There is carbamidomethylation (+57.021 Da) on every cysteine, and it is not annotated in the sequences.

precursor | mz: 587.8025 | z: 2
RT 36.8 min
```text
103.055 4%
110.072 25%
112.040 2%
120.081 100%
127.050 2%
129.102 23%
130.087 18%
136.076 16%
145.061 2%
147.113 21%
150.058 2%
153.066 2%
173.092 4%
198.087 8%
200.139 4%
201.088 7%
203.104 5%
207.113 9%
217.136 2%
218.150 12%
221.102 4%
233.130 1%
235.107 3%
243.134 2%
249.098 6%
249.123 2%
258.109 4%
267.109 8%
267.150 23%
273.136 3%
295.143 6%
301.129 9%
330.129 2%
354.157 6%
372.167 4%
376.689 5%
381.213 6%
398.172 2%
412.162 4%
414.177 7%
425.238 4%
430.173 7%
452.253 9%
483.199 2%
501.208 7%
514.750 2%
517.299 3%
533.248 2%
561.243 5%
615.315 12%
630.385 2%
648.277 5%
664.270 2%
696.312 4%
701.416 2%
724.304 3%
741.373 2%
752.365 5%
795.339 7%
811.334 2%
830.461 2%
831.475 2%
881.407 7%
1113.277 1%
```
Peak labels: 129.102 [y1-H2O]; 147.113 [y1]; 130.087 [y1-NH3]; 198.087 [b3-H2O]; 517.299 [y4]; 701.416 [y6]; 127.050 [b2-H2O]; 830.461 [y7]; 630.385 [y5]; 145.061 [b2]
Candidate peptides:
#1 GSAEEALEQIK (prob. 90%)
Mods: none
Monoisotopic mass: 1173.5877 Da
Explained intensity: 18%
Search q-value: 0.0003
Likely co-fragmented peptide: FFEHYAYAK/2 at m/z 588.28, with 218.150 [y2]; 295.143 [b2]; 381.213 [y3]; 452.253 [y4]; 561.243 [b4]; 615.315 [y5]

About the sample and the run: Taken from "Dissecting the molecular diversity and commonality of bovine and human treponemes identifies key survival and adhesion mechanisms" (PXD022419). Recorded for this sample: organism: Treponema pedis; material: cell pellet. Proteolysis: trypsin. The data come from Q Exactive.